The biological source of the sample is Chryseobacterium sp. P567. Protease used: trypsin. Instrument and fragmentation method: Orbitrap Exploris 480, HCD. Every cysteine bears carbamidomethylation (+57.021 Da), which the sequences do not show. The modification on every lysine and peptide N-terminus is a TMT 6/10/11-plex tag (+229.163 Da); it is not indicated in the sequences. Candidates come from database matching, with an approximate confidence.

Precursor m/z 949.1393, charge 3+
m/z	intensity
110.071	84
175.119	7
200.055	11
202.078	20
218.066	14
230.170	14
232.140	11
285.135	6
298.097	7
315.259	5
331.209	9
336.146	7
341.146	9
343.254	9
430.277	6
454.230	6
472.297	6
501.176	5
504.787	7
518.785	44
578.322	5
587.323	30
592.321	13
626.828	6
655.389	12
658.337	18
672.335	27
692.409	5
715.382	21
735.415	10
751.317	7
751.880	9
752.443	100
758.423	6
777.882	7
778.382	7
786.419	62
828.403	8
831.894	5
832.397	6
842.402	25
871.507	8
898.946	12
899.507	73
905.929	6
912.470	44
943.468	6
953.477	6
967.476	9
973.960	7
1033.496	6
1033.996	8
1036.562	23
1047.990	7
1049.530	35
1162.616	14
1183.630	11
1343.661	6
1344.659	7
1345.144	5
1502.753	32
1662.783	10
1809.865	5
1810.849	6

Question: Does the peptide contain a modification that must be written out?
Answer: The answer is no.

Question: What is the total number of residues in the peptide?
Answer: 22 residues.

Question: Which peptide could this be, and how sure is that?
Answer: IEDQAIHFCPNELHCPPQVVGR (99%)

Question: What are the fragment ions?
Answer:
  110.071 imm(H)
  175.119 y(1)+
  230.170 intact tag
  232.140 y(2)+
  285.135 int. HF
  298.097 int. HC
  315.259 a(1)+
  331.209 y(3)+
  341.146 int. PNE
  343.254 b(1)+
  430.277 y(4)+
  454.230 int. PNEL
  472.297 b(2)+
  501.176 int. CPNE
  518.785 b(7)++
  587.323 b(3)+
  592.321 b(8)++
  655.389 y(6)+
  672.335 b(9)++
  715.382 b(4)+
  735.415 y(7)-NH3+
  751.317 int. PNELHC
  751.880 y(13)++
  752.443 y(7)+
  758.423 a(5)+
  777.882 b(11)++
  778.382 b(11)++ isotope
  786.419 b(5)+
  831.894 y(14)++
  832.397 y(14)++ isotope
  842.402 b(12)++
  871.507 a(6)+
  898.946 b(13)++
  899.507 b(6)+
  912.470 y(8)+
  943.468 parent-NH3+++
  967.476 b(14)++
  973.960 y(16)++
  1036.562 b(7)+
  1049.530 y(9)+
  1162.616 y(10)+
  1183.630 b(8)+
  1343.661 b(9)+
  1344.659 b(9)+ isotope
  1502.753 y(13)+
  1662.783 y(14)+
  1809.865 y(15)+